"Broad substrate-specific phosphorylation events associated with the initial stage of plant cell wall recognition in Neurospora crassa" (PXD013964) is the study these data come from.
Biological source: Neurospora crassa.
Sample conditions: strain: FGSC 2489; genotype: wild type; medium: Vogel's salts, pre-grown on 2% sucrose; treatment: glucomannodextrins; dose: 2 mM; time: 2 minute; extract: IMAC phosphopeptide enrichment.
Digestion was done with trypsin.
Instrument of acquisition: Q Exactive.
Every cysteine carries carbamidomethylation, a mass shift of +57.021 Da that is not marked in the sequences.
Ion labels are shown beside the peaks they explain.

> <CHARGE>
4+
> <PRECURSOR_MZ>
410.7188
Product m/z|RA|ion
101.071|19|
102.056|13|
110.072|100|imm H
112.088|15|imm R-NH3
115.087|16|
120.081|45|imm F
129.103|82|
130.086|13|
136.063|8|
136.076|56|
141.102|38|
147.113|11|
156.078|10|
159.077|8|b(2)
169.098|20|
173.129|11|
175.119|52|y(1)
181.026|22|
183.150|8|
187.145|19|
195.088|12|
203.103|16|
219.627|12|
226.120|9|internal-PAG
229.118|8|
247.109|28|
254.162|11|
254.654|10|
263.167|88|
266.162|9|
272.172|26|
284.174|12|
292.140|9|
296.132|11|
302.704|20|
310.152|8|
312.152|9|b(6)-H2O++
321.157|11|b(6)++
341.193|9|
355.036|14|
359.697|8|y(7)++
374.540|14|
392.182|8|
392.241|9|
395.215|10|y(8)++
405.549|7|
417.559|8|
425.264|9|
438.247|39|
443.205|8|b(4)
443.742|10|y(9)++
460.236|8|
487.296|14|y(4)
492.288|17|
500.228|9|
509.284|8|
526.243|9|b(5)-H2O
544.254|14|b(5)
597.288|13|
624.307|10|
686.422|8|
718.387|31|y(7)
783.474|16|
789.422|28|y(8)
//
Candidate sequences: {"TGHFTPIPAGSSPSKR": "99%"}
Monoisotopic mass: 1638.8478 Da | Matched intensity: 31% | Cleavages seen: 9 of 15 | Protein: H/ACA ribonucleoprotein complex subunit CBF5 (NCU01290, Q1K6T3) | Observed mass: 1638.846 Da | Order not fixed by the main ion series: T1-G2, H3-F4, G10-S12, P13-K15